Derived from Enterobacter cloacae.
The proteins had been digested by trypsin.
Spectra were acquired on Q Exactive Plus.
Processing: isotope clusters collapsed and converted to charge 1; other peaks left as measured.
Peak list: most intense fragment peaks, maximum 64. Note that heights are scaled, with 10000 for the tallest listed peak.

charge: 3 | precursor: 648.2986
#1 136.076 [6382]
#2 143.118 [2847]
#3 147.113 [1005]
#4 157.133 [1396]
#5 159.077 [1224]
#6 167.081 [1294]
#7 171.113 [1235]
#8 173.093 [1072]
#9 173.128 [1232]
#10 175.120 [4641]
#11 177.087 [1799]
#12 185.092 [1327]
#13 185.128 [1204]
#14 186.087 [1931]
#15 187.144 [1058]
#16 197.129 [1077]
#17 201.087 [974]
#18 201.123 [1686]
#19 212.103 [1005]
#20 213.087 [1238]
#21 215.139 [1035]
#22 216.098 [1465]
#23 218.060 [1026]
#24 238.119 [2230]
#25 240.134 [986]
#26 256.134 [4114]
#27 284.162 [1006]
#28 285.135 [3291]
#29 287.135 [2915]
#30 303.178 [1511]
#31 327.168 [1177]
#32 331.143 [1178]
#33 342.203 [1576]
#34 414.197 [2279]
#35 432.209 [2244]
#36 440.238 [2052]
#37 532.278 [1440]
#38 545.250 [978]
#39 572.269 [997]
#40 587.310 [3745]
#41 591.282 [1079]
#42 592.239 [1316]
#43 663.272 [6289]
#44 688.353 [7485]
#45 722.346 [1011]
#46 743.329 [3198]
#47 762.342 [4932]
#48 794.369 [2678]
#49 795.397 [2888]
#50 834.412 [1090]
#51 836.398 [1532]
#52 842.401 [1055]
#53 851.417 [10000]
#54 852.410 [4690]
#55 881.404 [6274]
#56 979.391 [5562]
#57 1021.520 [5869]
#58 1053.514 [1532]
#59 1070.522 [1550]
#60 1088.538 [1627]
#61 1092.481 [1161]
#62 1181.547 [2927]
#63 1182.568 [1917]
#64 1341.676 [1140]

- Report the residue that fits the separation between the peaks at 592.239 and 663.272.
  The residue matching the gap of 71.033 is alanine (A), residue mass 71.037.

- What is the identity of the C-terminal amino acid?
  R, arginine.

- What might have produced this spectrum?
  HFFC[Carbamidomethyl]AVC[Carbamidomethyl]GIYTFHQR, probability 99%

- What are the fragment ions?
  175.12 → y1
303.18 → y2
440.24 → y3
587.31 → y4
688.35 → y5
851.42 → y6
1021.52 → y8
1181.55 → y9
591.28 → y9^2
285.14 → b2
432.21 → b3
592.24 → b4
663.27 → b5
762.34 → b6
979.39 → b8
1092.48 → b9
414.20 → b3-H2O
743.33 → b12-H2O^2
143.12 → AV-CO internal
171.11 → AV internal
218.06 → C[Carbamidomethyl]G internal
331.14 → C[Carbamidomethyl]AV internal
136.08 → immonium Y

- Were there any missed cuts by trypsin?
  None were missed.

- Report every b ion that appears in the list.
  b2, b3, b4, b5, b6, b8 and b9.

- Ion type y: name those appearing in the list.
  y1, y2, y3, y4, y5, y6, y8 and y9.

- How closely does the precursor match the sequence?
  The theoretical value, m/z 648.2995, yields a relative error of -1.4 ppm.